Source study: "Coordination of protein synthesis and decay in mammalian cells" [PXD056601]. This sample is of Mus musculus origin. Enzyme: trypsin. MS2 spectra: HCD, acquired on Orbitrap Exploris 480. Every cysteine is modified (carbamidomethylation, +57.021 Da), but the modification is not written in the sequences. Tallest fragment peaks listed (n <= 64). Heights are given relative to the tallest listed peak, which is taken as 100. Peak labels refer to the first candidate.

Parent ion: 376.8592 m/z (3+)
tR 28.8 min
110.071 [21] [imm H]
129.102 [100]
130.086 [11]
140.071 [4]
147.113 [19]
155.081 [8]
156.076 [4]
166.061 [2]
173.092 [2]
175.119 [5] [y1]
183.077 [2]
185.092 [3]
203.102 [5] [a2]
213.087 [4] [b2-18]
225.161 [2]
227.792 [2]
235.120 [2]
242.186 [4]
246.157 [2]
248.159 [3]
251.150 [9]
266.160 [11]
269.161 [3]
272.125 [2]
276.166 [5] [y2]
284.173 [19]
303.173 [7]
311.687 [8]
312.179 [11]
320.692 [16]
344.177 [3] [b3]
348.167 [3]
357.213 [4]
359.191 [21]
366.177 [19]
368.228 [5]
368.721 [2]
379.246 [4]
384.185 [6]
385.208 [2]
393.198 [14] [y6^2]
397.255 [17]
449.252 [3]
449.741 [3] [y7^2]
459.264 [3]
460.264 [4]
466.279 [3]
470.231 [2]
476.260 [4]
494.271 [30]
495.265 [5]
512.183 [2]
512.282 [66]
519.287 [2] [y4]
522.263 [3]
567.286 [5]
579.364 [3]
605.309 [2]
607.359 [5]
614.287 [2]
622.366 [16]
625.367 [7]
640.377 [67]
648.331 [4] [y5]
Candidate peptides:
1. ETLHEDKTR, 90%
Mods: none | Precursor error: -1.2 ppm | Intensity explained: 10% | Bond coverage: 6 of 8 | Organism: Mus musculus | Neutral mass: 1127.556 Da | Order not shown by the fragments: E1-T2, D6-K7